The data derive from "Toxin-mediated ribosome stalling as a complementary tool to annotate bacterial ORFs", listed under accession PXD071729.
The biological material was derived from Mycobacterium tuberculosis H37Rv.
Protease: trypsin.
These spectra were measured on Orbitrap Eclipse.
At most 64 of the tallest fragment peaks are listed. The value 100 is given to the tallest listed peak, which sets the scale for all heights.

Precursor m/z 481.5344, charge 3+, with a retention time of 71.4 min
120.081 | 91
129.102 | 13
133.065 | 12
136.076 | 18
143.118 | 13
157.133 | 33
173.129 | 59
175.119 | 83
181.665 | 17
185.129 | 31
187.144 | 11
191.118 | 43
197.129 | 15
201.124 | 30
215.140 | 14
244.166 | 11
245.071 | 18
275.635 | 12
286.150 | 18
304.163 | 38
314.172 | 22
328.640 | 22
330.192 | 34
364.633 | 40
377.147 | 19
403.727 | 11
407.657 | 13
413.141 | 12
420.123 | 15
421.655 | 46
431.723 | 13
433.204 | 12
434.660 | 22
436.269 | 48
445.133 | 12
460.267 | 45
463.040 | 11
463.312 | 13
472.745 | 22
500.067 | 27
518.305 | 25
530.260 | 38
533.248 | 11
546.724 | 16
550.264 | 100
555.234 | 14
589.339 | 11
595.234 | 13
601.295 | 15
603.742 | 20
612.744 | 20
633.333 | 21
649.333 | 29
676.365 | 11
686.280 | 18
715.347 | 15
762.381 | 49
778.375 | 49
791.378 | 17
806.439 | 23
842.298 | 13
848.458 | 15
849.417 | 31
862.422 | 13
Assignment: AFDQIDNAPEER plus a calcium ion in place of two protons (+37.947 Da), site not determined
Est. probability: 0.90
Could also be: none close
Protein: Elongation factor Tu (tuf, P9WNN1)
Peak assignments:
120.08	F immonium
175.12	y1
191.12	a2
530.26	y4
304.16	y2
434.66	y7(2+)
603.74	y10-H2O(2+)
612.74	y10(2+)
286.15	y2-H2O
686.28	y11(2+)
546.72	y9-NH3(2+)
601.30	y5
555.23	y9(2+)
842.30	b7
433.20	y3